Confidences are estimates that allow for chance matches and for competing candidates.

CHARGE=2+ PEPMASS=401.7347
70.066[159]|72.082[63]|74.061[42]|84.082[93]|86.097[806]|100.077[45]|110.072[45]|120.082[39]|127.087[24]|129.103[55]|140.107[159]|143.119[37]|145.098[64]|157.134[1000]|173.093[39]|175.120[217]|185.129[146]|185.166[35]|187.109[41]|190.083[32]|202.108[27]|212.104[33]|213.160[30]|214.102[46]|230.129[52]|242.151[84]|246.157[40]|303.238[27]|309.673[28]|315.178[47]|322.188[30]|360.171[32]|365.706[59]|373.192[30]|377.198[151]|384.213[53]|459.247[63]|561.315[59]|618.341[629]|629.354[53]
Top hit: AIGK[Propionyl]MAR
P(correct): 0.90
PTMs: propionylation on K4 | Elemental formula: C34H63N11O9S | Error: +2.2 ppm | Share of listed intensity explained: 68% | Bonds covered: 5 of 6 | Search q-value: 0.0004 | Observed mass: 801.455 Da | Order taken from the database: A1-I2
Matched peaks: imm. L/I (86.10) | a2 (157.13) | y1 (175.12) | b2 (185.13) | b3 (242.15) | y2 (246.16) | y5++ (309.67) | y3-NH3 (360.17) | int GK[Propionyl]M (373.19) | y3 (377.20) | y4 (561.32) | y5 (618.34)

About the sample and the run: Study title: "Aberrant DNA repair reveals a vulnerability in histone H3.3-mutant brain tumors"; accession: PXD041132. The sample was sourced from Homo sapiens. Sample conditions: strain: U2OS; material: cells (histone gel bands from total extract). The peptides result from digestion with trypsin. The peptide ions were fragmented by HCD; the mass spectrometer was Q Exactive HF.